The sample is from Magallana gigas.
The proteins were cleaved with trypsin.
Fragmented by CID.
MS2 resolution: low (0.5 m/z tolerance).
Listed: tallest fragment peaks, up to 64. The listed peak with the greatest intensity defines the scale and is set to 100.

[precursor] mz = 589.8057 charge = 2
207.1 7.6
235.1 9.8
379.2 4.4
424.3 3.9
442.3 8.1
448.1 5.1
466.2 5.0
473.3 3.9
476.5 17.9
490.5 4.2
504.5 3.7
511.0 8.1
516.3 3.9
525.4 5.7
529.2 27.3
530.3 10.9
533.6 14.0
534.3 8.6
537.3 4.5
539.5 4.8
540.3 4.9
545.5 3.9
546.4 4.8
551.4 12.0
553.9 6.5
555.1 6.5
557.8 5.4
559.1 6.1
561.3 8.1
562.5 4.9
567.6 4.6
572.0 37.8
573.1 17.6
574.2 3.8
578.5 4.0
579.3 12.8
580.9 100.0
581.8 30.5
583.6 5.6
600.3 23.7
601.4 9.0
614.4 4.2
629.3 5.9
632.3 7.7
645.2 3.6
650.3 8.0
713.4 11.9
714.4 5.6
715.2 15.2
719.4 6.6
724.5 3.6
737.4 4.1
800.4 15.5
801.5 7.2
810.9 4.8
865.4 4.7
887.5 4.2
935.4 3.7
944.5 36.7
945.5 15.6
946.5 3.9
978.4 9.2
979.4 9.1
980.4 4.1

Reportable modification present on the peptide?
No.

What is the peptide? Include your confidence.
  YAGSSLASPTPK [firm, 99%]

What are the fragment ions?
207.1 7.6 a_2
235.1 9.8 b_2
379.2 4.4 b_4
424.3 3.9 y_4-18
442.3 8.1 y_4
448.1 5.1 b_5-18
466.2 5.0 b_5
473.3 3.9 ?
476.5 17.9 ?
490.5 4.2 ?
504.5 3.7 ?
511.0 8.1 ?
516.3 3.9 ?
525.4 5.7 ?
529.2 27.3 y_5
530.3 10.9 y_5 13C
533.6 14.0 ?
534.3 8.6 ?
537.3 4.5 ?
539.5 4.8 ?
540.3 4.9 ?
545.5 3.9 ?
546.4 4.8 ?
551.4 12.0 ?
553.9 6.5 ?
555.1 6.5 ?
557.8 5.4 ?
559.1 6.1 ?
561.3 8.1 b_6-18
562.5 4.9 ?
567.6 4.6 ?
572.0 37.8 ?
573.1 17.6 ?
574.2 3.8 ?
578.5 4.0 ?
579.3 12.8 b_6
580.9 100.0 precursor-18(2+)
581.8 30.5 ?
583.6 5.6 ?
600.3 23.7 y_6
601.4 9.0 y_6 13C
614.4 4.2 ?
629.3 5.9 ?
632.3 7.7 b_7-18
645.2 3.6 ?
650.3 8.0 b_7
713.4 11.9 y_7
714.4 5.6 y_7 13C
715.2 15.2 ?
719.4 6.6 b_8-18
724.5 3.6 ?
737.4 4.1 b_8
800.4 15.5 y_8
801.5 7.2 y_8 13C
810.9 4.8 ?
865.4 4.7 ?
887.5 4.2 y_9
935.4 3.7 b_10
944.5 36.7 y_10
945.5 15.6 y_10 13C
946.5 3.9 ?
978.4 9.2 ?
979.4 9.1 ?
980.4 4.1 ?

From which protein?
Ig-like domain-containing protein (A0A8W8J8V8), residues 260 to 271 (shared; other genes: 1).

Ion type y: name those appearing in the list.
y4, y5, y6, y7, y8, y9 and y10.

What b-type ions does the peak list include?
b2, b4, b5, b6, b7, b8 and b10.

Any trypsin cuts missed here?
No, none.